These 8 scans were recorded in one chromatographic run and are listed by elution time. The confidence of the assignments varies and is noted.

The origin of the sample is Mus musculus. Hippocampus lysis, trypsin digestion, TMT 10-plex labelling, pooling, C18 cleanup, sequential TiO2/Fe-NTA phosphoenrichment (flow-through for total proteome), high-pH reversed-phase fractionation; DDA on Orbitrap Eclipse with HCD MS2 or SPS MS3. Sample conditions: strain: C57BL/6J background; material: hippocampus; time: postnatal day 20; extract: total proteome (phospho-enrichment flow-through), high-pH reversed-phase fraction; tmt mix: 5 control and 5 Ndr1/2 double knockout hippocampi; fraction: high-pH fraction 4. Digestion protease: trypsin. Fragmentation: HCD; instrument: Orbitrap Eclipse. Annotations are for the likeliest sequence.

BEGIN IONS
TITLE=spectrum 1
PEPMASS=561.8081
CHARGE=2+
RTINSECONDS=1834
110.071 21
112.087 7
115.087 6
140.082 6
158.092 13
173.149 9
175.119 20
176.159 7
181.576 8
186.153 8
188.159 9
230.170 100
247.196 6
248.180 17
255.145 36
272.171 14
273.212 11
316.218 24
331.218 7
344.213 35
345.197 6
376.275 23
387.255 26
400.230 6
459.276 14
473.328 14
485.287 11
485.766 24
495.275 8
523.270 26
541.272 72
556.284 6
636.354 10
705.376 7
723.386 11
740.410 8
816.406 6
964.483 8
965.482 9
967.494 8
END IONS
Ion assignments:
mz,ion
175.119,y1+
400.230,y3+
331.218,b1+
636.354,b4+
723.386,b5+
158.092,y1-NH3+
705.376,b5-H2O+
112.087,imm. R-NH3
230.170,intact tag
What it could be:
1. (tmt)-TGTFSPQR (prob. 65%)
2. none of these (prob. 35%)

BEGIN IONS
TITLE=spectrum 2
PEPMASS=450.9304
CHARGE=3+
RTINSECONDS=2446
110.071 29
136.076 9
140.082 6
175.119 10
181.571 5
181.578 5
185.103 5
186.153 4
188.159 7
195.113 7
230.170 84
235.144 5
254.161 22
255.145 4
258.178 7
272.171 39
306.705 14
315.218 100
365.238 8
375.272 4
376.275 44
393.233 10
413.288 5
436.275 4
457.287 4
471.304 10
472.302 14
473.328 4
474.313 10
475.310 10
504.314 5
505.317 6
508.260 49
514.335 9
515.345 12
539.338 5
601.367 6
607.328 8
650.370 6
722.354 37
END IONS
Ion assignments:
mz,ion
376.275,y1+
315.218,y3++
393.233,b1+
508.260,b2+
607.328,b3+
722.354,b4+
515.345,y2-NH3+
258.178,y2-NH3++
306.705,y3-NH3++
365.238,a1+
254.161,internal PR
136.076,imm. Y
230.170,intact tag
What it could be:
1. (tmt)-YDVDPRK(tmt) (prob. 55%)
2. none of these (prob. 45%)

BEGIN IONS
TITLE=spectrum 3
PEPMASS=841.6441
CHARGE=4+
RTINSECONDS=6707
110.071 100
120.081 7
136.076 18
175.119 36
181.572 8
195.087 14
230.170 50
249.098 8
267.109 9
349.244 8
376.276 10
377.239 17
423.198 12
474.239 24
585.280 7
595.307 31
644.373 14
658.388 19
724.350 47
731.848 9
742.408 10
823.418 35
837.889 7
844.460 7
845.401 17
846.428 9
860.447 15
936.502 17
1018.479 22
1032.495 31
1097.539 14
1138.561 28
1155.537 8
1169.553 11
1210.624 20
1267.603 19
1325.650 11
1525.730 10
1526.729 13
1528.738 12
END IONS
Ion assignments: no ion series assigned
What it could be: no peptide assigned

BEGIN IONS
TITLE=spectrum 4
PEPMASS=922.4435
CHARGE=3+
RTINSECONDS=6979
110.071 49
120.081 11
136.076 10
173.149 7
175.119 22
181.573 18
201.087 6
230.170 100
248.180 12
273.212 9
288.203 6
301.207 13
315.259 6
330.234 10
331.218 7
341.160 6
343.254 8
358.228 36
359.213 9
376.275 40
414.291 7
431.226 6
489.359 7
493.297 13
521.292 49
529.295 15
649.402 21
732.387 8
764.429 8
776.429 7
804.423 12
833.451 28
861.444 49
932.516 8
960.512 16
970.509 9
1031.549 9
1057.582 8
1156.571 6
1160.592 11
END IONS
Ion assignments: no ion series assigned
What it could be: unknown

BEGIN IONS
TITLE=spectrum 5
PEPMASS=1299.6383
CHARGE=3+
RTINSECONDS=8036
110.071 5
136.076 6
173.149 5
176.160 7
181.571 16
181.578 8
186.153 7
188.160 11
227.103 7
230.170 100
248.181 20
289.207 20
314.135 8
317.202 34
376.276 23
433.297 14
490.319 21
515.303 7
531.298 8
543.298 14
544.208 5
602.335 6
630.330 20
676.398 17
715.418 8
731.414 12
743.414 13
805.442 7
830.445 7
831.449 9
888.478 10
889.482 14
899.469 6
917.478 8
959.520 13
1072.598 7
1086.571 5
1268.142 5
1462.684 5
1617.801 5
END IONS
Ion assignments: no ion series assigned
What it could be: unknown
A peptide near this m/z would explain some peaks: (tmt)-SPESLSSPAMEDLAM(ox)EWGGK(tmt) (2+), giving y1+ 376.276, y2+ 433.297, y3+ 490.319, b3+ 543.298, b4+ 630.330, y4+ 676.398, b5+ 743.414, y5+ 805.442, b6+ 830.445, b7+ 917.478

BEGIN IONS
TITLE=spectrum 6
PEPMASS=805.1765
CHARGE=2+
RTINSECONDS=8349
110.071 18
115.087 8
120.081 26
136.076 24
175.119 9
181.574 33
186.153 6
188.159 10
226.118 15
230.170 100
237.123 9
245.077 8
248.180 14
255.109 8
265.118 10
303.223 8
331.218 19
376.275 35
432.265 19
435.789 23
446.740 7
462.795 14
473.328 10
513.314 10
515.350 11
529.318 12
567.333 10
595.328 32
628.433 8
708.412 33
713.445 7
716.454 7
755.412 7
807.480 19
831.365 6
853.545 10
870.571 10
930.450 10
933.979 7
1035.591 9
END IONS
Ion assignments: no ion series assigned
What it could be: unassigned

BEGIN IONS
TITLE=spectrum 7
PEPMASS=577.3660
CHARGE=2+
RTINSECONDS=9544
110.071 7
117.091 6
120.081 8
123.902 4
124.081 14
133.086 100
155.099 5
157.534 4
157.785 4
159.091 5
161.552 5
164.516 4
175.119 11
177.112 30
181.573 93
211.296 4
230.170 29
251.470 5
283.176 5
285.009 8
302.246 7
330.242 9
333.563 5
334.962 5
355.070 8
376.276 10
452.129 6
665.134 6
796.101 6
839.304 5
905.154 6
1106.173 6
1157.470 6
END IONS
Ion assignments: no ion series assigned
What it could be: no confident match

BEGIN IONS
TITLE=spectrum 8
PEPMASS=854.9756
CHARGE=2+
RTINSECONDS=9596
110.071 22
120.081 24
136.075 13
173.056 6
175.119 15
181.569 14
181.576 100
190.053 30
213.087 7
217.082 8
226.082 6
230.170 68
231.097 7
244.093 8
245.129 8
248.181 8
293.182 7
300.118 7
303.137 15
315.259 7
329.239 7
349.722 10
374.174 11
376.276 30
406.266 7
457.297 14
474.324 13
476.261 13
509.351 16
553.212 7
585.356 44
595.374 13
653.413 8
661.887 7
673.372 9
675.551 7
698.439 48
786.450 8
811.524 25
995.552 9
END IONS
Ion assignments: no ion series assigned
What it could be: no peptide assigned